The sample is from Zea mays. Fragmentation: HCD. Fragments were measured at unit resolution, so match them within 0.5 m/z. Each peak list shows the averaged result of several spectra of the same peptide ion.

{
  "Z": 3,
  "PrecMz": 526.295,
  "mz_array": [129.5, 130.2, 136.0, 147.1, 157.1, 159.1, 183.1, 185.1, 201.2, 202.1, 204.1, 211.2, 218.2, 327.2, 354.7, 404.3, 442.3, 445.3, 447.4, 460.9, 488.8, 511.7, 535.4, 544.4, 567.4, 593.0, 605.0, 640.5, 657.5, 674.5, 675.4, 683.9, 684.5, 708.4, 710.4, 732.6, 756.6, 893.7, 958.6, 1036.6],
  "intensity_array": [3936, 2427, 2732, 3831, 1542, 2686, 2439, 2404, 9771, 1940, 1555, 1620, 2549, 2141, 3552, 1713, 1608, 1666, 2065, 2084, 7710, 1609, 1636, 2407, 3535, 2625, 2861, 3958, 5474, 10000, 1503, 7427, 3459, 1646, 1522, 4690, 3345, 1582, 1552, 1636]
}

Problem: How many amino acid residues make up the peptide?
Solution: 15 residues long.

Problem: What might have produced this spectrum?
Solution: LPSAADEHVLVNIAK (prob. 99%)

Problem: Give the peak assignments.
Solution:
- y1-NH3, 130.2
- y1, 147.1
- a2, 183.1
- b4^2+, 185.1
- y2-NH3, 201.2
- b2, 211.2
- y2, 218.2
- y4, 445.3
- y8^2+, 447.4
- b9^2+, 460.9
- y14^3+, 488.8
- y9^2+, 511.7
- y5, 544.4
- y11^2+, 605.0
- y12^2+, 640.5
- y6, 657.5
- y13^2+, 683.9
- y14^2+, 732.6
- y7, 756.6
- y8, 893.7

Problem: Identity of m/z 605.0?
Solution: The peak at m/z 605.0 is y11^2+: the last 11 residues (ADEHVLVNIAK), charge 2+.

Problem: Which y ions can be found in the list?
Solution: y1, y2, y4, y5, y6, y7, y8, y9, y11, y12, y13 and y14.